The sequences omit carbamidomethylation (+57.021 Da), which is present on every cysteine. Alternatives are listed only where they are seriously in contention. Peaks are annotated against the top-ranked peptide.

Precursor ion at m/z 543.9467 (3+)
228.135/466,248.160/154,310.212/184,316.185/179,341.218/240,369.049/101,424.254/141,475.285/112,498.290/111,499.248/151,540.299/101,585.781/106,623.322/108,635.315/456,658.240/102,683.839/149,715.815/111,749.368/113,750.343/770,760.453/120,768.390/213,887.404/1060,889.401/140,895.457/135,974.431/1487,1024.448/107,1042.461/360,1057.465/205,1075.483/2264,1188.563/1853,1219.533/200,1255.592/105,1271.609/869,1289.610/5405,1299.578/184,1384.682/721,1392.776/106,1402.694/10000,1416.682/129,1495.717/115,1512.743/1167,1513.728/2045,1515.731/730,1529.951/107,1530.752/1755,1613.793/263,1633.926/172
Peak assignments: y2 248.160, y5 475.285, y6 635.315, y7 750.343, y8 887.404, y9 974.431, y10 1075.483, y11 1188.563, y12 1289.610, y13 1402.694, y14 1530.752, b2 228.135, b3 341.218, y10-H2O 1057.465, y11-H2O++ 585.781, y12-H2O 1271.609, y13-H2O 1384.682, y14-H2O 1512.743, y14-NH3 1513.728, b4-H2O 424.254, internal TLT 316.185
Sequence: VQITLTSHDCGGLTK, 99%
Formula: C68H116N20O24S
Precursor mass error: -0.6 ppm
Matched intensity: 88%
Cleavages seen: 11 of 14
From protein: Pterin-4-alpha-carbinolamine dehydratase 2 (Pcbd2, Q9CZL5)
Residues: 106-120
Residues whose order the peaks leave open: G11-L13, T14-K15

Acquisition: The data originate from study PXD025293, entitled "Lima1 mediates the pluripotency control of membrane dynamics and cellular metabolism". This sample is of Mus musculus origin. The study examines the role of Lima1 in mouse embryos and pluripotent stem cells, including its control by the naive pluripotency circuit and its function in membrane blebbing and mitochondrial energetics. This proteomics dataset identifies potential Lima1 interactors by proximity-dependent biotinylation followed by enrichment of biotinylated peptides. Conditions of this sample: treatment: proximity-dependent biotinylation of Lima1 interactors; extract: anti-biotin antibody enrichment of biotinylated peptides. Peptides were produced with trypsin as the protease. MS instrument: timsTOF Pro. The software merged each recognised isotope cluster into one peak at charge 1.